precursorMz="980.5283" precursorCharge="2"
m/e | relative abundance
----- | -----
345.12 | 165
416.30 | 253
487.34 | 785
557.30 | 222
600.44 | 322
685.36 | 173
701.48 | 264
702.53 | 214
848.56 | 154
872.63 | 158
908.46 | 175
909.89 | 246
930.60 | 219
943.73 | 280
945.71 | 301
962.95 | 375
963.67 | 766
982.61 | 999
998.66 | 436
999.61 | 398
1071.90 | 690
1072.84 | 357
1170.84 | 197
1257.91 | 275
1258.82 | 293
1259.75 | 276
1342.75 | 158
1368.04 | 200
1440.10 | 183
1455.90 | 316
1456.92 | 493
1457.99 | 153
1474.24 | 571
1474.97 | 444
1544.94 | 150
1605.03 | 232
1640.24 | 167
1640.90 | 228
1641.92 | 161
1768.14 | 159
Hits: {"TPASFAQSVQELTIALQR": 0.99}
Elemental formula: C86H142N24O28 | Theoretical neutral mass: 1959.0425 Da | Mass error: -0.3 ppm | Explained intensity: 46% | Species: Homo sapiens | Precursor neutral mass: 1959.042 Da | Termini: one end was not made by the enzyme
Peak assignments: 416.30 [y3] | 487.34 [y4] | 557.30 [b6-H2O] | 600.44 [y5] | 685.36 [b7-H2O] | 701.48 [y6] | 872.63 [b9-NH3 or y16-H2O^2] | 943.73 [y8] | 1071.90 [y9] | 1072.84 [y9 isotope] | 1170.84 [y10] | 1257.91 [y11] | 1342.75 [b13-H2O] | 1455.90 [b14-H2O] | 1456.92 [y13] | 1457.99 [y13 isotope] | 1544.94 [b15] | 1640.90 [b16-NH3] | 1641.92 [b16-NH3 isotope] | 1768.14 [b17-H2O]

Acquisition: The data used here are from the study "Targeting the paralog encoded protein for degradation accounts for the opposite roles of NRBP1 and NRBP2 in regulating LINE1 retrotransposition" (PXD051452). Sample organism: Homo sapiens. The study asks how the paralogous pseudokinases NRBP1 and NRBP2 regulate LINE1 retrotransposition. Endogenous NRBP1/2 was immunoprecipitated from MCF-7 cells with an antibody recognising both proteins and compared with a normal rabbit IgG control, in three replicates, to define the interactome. Experimental condition: strain: MCF-7; material: cells; extract: immunoprecipitate, in-gel trypsin digest. Cleaved with trypsin. The fragment scans are low resolution (about ±0.5 m/z).